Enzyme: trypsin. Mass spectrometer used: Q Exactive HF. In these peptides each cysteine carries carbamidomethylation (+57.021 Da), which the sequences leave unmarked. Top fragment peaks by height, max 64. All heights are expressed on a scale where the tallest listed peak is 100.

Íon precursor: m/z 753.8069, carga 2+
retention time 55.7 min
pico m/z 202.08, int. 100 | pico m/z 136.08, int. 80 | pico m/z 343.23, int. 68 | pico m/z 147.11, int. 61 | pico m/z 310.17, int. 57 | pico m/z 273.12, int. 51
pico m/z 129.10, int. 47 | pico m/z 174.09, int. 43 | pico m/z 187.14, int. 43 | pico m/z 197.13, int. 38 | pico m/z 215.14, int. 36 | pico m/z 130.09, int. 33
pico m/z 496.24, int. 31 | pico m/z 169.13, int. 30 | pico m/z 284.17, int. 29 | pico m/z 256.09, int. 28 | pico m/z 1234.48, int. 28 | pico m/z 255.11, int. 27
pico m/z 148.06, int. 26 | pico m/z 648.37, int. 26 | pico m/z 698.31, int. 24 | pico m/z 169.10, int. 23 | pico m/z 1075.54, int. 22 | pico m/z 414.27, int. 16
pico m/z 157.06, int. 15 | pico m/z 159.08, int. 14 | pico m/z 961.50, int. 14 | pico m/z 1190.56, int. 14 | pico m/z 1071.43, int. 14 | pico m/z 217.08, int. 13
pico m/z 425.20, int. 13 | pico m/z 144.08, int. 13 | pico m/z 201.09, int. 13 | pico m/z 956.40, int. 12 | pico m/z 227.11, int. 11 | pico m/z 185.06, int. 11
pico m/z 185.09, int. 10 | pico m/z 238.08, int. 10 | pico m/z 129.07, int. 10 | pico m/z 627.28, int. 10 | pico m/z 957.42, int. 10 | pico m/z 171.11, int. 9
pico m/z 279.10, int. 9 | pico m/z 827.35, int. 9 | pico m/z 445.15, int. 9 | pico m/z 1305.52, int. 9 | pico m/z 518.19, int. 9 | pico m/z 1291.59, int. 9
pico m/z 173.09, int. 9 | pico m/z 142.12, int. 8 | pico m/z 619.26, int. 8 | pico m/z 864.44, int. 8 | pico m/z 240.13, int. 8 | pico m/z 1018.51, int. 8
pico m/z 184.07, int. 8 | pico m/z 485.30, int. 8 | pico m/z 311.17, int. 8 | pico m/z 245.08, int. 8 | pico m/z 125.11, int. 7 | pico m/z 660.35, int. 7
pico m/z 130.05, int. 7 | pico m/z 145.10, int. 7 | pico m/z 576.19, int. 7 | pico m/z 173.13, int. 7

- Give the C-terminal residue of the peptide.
  It is lysine (K).

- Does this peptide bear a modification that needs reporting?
  None.

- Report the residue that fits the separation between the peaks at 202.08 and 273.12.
  Between the peaks lies a gap of 71.04, matching alanine (A), for which the residue mass is 71.04.

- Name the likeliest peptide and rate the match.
  NSAYDEEAMADYK, probability 99%

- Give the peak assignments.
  {"y1 +K": 147.11, "y2 +Y": 310.17, "y3 +D": 425.20, "y4 +A": 496.24, "y5 +M": 627.28, "y6 +A": 698.31, "y7 +E": 827.35, "y8 +E": 956.40, "y9 +D": 1071.43, "y10 +Y": 1234.48, "y11 +A": 1305.52, "b2 +NS": 202.08, "b3 +A": 273.12, "y1-H2O": 129.10, "y1-NH3": 130.09, "b2-H2O": 184.07, "b2-NH3": 185.06, "b3-H2O": 255.11, "b3-NH3": 256.09, "a2": 174.09, "int. SA": 159.08, "int. EA-CO": 173.09, "int. EA": 201.09, "int. DE-CO": 217.08, "int. DE": 245.08, "int. YD": 279.10, "int. DEEA": 445.15, "immonium Y": 136.08}

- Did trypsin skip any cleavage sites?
  Zero missed sites.